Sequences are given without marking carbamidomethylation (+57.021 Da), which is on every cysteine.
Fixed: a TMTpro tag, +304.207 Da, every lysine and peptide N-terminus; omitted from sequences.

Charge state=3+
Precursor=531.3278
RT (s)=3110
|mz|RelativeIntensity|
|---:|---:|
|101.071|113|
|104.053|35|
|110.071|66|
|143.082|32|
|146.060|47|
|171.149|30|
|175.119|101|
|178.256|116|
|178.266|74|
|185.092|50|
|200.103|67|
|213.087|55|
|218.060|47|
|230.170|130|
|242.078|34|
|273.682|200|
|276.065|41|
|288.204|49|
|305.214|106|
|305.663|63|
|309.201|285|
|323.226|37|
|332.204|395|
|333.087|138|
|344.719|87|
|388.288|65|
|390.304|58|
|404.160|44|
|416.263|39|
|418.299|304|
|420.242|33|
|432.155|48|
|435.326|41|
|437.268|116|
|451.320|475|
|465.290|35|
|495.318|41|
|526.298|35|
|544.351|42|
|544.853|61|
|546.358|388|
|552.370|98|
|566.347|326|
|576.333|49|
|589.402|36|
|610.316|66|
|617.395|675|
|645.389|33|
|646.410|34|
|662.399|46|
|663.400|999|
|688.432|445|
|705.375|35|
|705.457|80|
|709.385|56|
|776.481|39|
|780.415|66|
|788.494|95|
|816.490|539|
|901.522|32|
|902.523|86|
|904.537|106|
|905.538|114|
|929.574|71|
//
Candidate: LQAAQLPDK
Chance of being right: 0.99
Mods: only the fixed ones; Monoisotopic mass: 1590.9590 Da; Bonds covered: 8 of 8; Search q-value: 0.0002; Neutral mass: 1590.962 Da
Peak annotations: y1 451.320, y2 566.347, y3 663.400, y3++ 332.204, y4 776.481, y5 904.537, b1 418.299, b2 546.358, b3 617.395, b4 688.432, b5 816.490, b6 929.574, y3-H2O 645.389, a1 390.304, a3 589.402, a5 788.494, int. AA 143.082, int. PD-CO 185.092, int. QA 200.103, int. PD 213.087, immonium Q 101.071, whole tag 305.214, y5 isotope 905.538

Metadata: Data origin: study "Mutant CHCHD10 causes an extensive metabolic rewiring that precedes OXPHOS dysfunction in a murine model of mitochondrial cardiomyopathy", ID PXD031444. The origin of the sample is Mus musculus. Sample details: material: heart. Proteins were proteolysed with trypsin. These are HCD spectra acquired on Orbitrap Fusion Lumos.